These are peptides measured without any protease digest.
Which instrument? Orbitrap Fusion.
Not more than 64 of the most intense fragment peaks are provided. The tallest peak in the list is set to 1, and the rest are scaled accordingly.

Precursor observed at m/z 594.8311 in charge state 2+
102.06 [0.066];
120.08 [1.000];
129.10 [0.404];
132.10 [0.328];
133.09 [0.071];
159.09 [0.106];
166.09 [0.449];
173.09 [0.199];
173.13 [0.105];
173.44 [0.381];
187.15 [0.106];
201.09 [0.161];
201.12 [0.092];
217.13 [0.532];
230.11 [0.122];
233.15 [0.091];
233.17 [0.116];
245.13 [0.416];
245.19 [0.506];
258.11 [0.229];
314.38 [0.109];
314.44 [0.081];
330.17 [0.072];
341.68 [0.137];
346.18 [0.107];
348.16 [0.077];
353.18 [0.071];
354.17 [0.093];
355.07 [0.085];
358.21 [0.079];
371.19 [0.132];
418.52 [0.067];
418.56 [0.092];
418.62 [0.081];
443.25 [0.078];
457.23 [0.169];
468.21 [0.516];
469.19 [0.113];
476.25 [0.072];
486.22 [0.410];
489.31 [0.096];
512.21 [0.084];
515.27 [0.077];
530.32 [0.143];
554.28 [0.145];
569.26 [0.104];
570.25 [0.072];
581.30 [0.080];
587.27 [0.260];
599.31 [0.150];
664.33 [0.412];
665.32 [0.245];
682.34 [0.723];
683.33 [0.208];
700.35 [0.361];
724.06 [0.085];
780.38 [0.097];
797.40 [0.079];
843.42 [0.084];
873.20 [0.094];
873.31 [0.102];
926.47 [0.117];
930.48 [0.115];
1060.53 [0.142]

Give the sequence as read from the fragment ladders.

The precursor at m/z 594.8311, charge 2+, has a neutral mass of 1187.648 Da.

y ions read from the C-terminal end; the starting point is water plus a proton (19.018):
y1 132.10: +113.08 = L/I
y2 245.19: +113.09 = L/I
y4 489.31: +244.12 = a gap (could be F + P, or L/I + M, in either order)
From the last y ion up to MH+: 699.34 = a gap, not read here

Start at 1.007 (a proton) and follow the b series from the N-terminus:
b2 258.11: +257.10 = a gap (could be A + W, or E + Q, in either order)
b3 371.19: +113.08 = L/I
b4 486.22: +115.03 = D
b5 599.31: +113.09 = L/I
b6 700.35: +101.04 = T
b7 797.40: +97.05 = P
Taking water and the last b ion from MH+ leaves 373.24 = a gap, not read here

Given the precursor mass, the b ion at 797.40 and the y ion at 245.19 break bonds that are 147.07 apart: F

The steps fix (257.10 Da)LDLTPFLL, where a mass stands for residues that they leave open. L stands for leucine or isoleucine, which have the same mass.

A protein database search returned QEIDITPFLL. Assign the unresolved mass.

Gap 257.10 -> QE (257.101)
Its calculated mass is 1187.644 Da, and the precursor gives 1187.648.

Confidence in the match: 99%
Fragment assignments: y1 132.10 | y2 245.19 | y4 489.31 | b2 258.11 | b3 371.19 | b4 486.22 | b5 599.31 | b6 700.35 | b7 797.40 | b3-H2O 353.18 | b3-NH3 354.17 | b4-H2O 468.21 | b4-NH3 469.19 | b5-H2O 581.30 | b6-H2O 682.34 | b6-NH3 683.33 | b7-NH3 780.38 | b8-H2O 926.47 | a2 230.11 | int. PF-CO 217.13 | int. PF 245.13 | int. DIT 330.17 | int. TPF 346.18 | int. PFL 358.21 | int. IDIT 443.25 | Imm-E 102.06 | Imm-F 120.08